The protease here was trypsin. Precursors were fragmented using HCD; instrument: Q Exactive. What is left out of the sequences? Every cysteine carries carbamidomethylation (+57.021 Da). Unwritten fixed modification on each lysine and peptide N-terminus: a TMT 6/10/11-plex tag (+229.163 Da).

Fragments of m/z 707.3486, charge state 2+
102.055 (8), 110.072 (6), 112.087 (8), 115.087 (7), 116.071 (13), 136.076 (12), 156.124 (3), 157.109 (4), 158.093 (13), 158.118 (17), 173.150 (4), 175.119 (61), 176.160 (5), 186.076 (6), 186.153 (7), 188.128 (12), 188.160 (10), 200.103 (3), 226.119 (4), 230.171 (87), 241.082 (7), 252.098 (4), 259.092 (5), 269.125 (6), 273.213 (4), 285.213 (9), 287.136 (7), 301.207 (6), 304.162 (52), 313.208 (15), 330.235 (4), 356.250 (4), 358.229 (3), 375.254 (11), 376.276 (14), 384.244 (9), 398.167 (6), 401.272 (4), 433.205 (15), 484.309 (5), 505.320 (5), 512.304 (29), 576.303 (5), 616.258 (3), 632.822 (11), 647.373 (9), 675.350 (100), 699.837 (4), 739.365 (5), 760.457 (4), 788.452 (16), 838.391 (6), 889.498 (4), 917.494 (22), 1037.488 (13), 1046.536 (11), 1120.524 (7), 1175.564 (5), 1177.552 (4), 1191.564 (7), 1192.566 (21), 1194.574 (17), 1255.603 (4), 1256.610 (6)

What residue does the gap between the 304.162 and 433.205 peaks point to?
With a residue mass of 129.043, glutamate (E) matches the gap of 129.043.

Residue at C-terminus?
Arginine, i.e. R.

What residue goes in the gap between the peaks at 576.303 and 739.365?
The match is tyrosine (Y): gap 163.062, residue mass 163.063.

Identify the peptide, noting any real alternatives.
* M[+15.9949]AQYLEEER | 99%

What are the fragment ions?
* 102.055 = imm. E
* 112.087 = imm. R-NH3
* 136.076 = imm. Y
* 157.109 = y1-H2O
* 158.093 = y1-NH3
* 175.119 = y1
* 230.171 = whole tag
* 287.136 = y2-NH3
* 304.162 = y2
* 384.244 = b2-CH4SO
* 433.205 = y3
* 512.304 = b3-CH4SO
* 576.303 = b3
* 675.350 = prec-CH4SO²⁺
* 739.365 = b4
* 788.452 = b5-CH4SO
* 838.391 = y6
* 917.494 = b6-CH4SO
* 1037.488 = y8
* 1046.536 = b7-CH4SO

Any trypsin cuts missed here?
None were missed.

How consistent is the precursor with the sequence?
Calculation gives m/z 707.3477, hence an error of +1.3 ppm.

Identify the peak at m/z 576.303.
The ion observed at m/z 576.303 is b3. It represents the first 3 residues (MAQ), charge 1+.

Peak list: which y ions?
y1, y2, y3, y6 and y8.